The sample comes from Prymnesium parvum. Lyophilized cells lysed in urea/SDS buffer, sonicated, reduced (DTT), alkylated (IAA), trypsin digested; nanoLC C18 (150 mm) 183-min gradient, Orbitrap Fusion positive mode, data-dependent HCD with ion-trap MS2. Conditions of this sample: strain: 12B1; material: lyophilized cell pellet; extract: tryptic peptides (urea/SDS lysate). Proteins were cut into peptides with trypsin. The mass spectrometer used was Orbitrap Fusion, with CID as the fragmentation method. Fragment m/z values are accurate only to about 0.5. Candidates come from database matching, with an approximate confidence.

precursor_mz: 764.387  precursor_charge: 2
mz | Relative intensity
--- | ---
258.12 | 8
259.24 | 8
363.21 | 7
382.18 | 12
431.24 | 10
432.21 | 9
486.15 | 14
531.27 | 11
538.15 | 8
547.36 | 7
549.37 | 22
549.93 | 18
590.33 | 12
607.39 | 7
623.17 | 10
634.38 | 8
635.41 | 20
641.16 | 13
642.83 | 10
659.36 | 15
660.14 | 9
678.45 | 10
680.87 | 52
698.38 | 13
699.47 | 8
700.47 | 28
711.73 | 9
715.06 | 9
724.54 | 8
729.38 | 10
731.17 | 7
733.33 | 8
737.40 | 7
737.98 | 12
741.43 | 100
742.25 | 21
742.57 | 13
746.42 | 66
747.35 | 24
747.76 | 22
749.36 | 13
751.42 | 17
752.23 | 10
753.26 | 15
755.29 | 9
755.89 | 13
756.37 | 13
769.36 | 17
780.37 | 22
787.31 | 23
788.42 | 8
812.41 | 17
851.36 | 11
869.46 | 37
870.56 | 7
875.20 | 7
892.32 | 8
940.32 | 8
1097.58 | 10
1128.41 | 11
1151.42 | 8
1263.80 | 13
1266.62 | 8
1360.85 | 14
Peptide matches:
1) SPGSASTAGAPPATISR (confidence 90%)
Modifications: none
Formula: C63H106N20O24
Backbone bonds with an ion: 5 of 16
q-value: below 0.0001
Protein: CBM20 domain-containing protein (AB1Y20_023261, A0AB34JE74)
Location: 172-188
Organism: Prymnesium parvum
Neutral mass: 1526.759 Da
Residues whose order the peaks leave open: S1-A8, A13-I15, S16-R17
Annotated peaks:
547.36: y5
741.43: y7
812.41: y8
869.46: y9
659.36: b8
787.31: b10
1266.62: b15
382.18: b5-18
698.38: b9-18
769.36: b10-18
755.29: parent-18^2
742.25: y7+i
788.42: b10+i
870.56: y9+i